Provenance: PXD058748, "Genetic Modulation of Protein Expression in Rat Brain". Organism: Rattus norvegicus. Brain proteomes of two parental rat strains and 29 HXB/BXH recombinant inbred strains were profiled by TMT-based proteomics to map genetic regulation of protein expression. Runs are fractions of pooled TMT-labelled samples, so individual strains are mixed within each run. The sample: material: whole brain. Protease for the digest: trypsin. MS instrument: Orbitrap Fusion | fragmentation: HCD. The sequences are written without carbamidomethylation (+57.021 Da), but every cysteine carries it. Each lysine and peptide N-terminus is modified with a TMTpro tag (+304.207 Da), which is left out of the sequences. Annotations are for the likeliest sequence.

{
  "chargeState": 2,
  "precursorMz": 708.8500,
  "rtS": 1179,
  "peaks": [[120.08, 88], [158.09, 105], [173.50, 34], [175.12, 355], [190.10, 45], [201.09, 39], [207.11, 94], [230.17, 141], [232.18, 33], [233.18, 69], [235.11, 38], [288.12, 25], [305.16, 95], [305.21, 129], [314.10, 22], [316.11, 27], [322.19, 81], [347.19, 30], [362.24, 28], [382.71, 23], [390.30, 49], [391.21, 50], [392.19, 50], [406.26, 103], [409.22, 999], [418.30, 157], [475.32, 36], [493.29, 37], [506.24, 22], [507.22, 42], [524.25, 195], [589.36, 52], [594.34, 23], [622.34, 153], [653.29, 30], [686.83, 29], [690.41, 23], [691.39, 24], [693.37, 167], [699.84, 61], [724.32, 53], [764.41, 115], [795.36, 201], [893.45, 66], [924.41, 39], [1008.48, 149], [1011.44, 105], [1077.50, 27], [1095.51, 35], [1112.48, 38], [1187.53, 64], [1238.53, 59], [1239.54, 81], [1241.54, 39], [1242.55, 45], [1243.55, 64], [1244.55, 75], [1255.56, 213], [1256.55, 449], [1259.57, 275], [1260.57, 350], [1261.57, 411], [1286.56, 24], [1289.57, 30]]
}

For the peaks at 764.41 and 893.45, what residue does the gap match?
The gap comes to 129.04. The residue that fits is glutamate (E), residue mass 129.04.

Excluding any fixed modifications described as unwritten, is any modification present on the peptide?
The answer is no.

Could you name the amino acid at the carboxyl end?
That is arginine (R).

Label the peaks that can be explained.
- 175.12: y(1)
- 322.19: y(2)
- 409.22: y(3)
- 524.25: y(4)
- 653.29: y(5)
- 724.32: y(6)
- 795.36: y(7)
- 924.41: y(8)
- 1011.44: y(9)
- 406.26: b(1)
- 493.29: b(2)
- 622.34: b(3)
- 693.37: b(4)
- 764.41: b(5)
- 893.45: b(6)
- 1008.48: b(7)
- 1095.51: b(8)
- 158.09: y(1)-NH3
- 305.16: y(2)-NH3
- 391.21: y(3)-H2O
- 392.19: y(3)-NH3
- 506.24: y(4)-H2O
- 507.22: y(4)-NH3
- 1077.50: b(8)-H2O
- 594.34: a(3)
- 699.84: prec-H2O²⁺
- 201.09: int(EA)
- 207.11: int(SF-CO)
- 235.11: int(SF)
- 288.12: int(SEA)
- 316.11: int(AED)
- 120.08: immonium F
- 305.21: tag ion

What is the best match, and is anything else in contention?
TSEAAEDSFR [0.99]

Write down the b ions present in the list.
b1, b2, b3, b4, b5, b6, b7 and b8.

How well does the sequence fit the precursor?
Against the calculated m/z of 708.8499, the error is +0.1 ppm.

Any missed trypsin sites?
There are none.